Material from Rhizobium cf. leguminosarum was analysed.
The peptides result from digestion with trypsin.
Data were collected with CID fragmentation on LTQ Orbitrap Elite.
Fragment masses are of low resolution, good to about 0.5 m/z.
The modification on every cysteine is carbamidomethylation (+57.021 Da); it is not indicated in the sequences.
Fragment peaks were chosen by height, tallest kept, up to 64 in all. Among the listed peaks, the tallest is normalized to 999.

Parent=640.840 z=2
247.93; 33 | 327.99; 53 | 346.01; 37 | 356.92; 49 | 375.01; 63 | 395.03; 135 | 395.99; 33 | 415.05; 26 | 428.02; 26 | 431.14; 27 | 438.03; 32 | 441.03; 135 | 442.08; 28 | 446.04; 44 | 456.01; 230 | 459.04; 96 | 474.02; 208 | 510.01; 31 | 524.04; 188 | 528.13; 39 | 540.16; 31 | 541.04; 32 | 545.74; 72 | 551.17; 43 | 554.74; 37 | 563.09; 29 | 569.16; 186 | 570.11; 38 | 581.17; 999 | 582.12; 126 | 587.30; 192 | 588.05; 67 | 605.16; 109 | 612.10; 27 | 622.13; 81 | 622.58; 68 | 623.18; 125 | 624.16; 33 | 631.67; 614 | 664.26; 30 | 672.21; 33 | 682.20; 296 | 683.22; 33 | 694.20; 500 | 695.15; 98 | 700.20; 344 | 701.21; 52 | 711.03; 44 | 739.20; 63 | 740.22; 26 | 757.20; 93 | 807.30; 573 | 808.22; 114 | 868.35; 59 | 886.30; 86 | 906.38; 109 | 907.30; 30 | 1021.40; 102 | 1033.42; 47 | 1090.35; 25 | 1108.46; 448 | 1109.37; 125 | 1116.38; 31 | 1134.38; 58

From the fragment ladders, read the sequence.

Precursor: m/z 640.840; charge: 2+; neutral mass: 1279.665 Da.

The y series goes from the C-terminus, and its starting value is water plus a proton (19.018):
y2 247.93: +228.91 = a gap that could be D + N, or K/Q + T
y3 395.03: +147.10 = F
y4 524.04: +129.01 = E
y5 581.17: +57.13 = G
y6 694.20: +113.03 = L/I
y7 807.30: +113.10 = L/I
y8 906.38: +99.08 = V
y9 1021.40: +115.02 = D
y10 1108.46: +87.06 = S
The whole peptide (MH+) lies 172.21 above the last y ion, matching a gap that could be A + T, or D + G

b series, N-terminal residue first, counted from a proton (1.007):
b? 375.01: +374.00 = a gap, left open
b? 474.02: +99.01 = V
b? 587.30: +113.28 = L/I
b? 700.20: +112.90 = L/I
b? 757.20: +57.00 = G
b? 886.30: +129.10 = E
b? 1033.42: +147.12 = F
b? 1134.38: +100.96 = T
Step from the last b ion to MH+ less water: 128.28 = K/Q

These steps get as far as <gap 172.21>SDVLLGEFT(K/Q), leaving the gaps open. L = Leu or Ile.

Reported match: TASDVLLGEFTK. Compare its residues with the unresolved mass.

172.21 Da is TA, whose residues add up to 172.085.
Calculated mass 1279.666 Da; observed 1279.665 Da.

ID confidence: 0.99
Ions assigned:
- 581.17: y5
- 631.67: precursor-H2O^2+
- 807.30: y7
- 694.20: y6
- 1108.46: y10
- 700.20: b7
- 682.20: b7-H2O
- 456.01: b5-H2O
- 474.02: b5
- 587.30: b6
- 524.04: y4
- 569.16: b6-H2O
- 395.03: y3
- 582.12: y5 isotope
- 1109.37: y10 isotope
- 808.22: y7 isotope
- 906.38: y8
- 1021.40: y9
- 695.15: y6 isotope
- 757.20: b8
- 886.30: b9
- 739.20: b8-H2O
- 375.01: b4
- 868.35: b9-H2O
- 1134.38: b11
- 701.21: b7 isotope
- 356.92: b4-H2O
- 1033.42: b10
- 446.04: a5
- 570.11: b6-H2O isotope
- 554.74: y10^2+
- 683.22: b7-H2O isotope
- 395.99: y3 isotope
- 672.21: a7
- 247.93: y2
- 1116.38: b11-H2O
- 907.30: y8 isotope
- 563.09: y5-H2O
- 740.22: b8-H2O isotope
- 1090.35: y10-H2O